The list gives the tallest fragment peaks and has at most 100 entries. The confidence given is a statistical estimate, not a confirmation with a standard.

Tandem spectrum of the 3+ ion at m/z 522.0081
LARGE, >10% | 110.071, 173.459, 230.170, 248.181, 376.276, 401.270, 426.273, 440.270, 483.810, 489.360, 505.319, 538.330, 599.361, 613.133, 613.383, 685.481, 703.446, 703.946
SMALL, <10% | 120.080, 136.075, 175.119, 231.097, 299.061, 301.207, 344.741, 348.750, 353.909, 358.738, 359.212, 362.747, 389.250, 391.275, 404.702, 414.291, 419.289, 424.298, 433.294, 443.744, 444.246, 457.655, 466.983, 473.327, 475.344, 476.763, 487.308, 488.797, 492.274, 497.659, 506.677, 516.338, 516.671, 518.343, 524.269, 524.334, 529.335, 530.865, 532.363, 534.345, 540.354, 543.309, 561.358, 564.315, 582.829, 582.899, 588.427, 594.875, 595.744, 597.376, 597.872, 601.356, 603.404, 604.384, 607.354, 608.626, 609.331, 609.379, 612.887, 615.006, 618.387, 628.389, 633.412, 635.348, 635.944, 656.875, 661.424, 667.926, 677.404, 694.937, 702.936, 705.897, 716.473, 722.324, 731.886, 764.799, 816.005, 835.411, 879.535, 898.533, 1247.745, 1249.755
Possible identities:
#1 [TMT6plex]-EK[TMT6plex]YPVLK[TMT6plex] (confidence 0.99)
Modifications: a TMT 6/10/11-plex tag on the N-terminus, a TMT 6/10/11-plex tag on K2 and a TMT 6/10/11-plex tag on K7 | Elemental formula: C66[13C]12H129N12[15N]3O17 | Calculated monoisotopic mass: 1563.0005 Da | Precursor error: +1.3 ppm | Matched intensity: 22% | Cleavages seen: 6 of 6 | Species: Homo sapiens | Order not fixed by the main ion series: none
Peak labels: y1 = 376.276; y2 = 489.360; y3 = 588.427; y4 = 685.481; y6++ = 603.404; b1 = 359.212; b2 = 716.473; b2++ = 358.738; b3 = 879.535; b3++ = 440.270; b4++ = 488.797; b5++ = 538.330; b6++ = 594.875; imm Y = 136.075; intact tag = 230.170

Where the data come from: In terms of species, the sample is from Homo sapiens. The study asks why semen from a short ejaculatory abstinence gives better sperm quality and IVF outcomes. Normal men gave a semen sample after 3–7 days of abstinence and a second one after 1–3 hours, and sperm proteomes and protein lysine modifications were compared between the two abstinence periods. Conditions of this sample: material: sperm from semen; clinical group: normal. Enzymatic digestion was performed using trypsin. How were the spectra acquired? On Orbitrap Fusion, using HCD.